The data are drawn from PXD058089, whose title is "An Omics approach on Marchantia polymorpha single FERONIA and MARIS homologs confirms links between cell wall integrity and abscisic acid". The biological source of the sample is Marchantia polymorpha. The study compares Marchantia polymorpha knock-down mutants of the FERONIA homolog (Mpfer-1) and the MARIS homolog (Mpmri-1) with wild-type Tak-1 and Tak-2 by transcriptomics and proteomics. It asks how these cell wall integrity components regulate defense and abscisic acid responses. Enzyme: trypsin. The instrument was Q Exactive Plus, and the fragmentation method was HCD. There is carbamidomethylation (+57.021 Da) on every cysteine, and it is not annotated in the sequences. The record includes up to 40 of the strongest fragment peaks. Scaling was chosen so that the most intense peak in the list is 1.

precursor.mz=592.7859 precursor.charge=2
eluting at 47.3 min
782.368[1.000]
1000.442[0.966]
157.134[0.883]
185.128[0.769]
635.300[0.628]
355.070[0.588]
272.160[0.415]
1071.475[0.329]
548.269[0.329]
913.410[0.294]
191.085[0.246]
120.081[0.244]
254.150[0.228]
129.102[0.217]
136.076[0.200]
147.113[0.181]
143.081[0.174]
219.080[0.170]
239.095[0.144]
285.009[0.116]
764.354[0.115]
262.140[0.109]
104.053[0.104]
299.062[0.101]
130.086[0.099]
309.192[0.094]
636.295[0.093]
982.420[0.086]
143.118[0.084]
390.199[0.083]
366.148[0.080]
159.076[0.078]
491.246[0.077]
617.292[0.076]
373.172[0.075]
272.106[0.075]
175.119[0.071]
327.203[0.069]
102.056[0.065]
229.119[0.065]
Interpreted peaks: 147.113 [y_1] | 262.140 [y_2] | 390.199 [y_3] | 491.246 [y_4] | 548.269 [y_5] | 635.300 [y_6] | 782.368 [y_7] | 913.410 [y_8] | 1000.442 [y_9] | 1071.475 [y_10] | 185.128 [b_2] | 272.160 [b_3] | 129.102 [y_1-H2O] | 130.086 [y_1-NH3] | 373.172 [y_3-NH3] | 617.292 [y_6-H2O] | 764.354 [y_7-H2O] | 254.150 [b_3-H2O] | 157.134 [a_2] | 159.076 [internal-AS] | 191.085 [internal-SM-CO] | 219.080 [internal-SM] | 366.148 [internal-SMF] | 104.053 [imm M] | 120.081 [imm F]
Candidate peptides:
- LASMFSGTQDK - 99%
PTMs: none
Monoisotopic mass: 1183.5543 Da
Species: Marchantia polymorpha
Precursor neutral mass: 1183.557 Da
Stretches of unproven order: none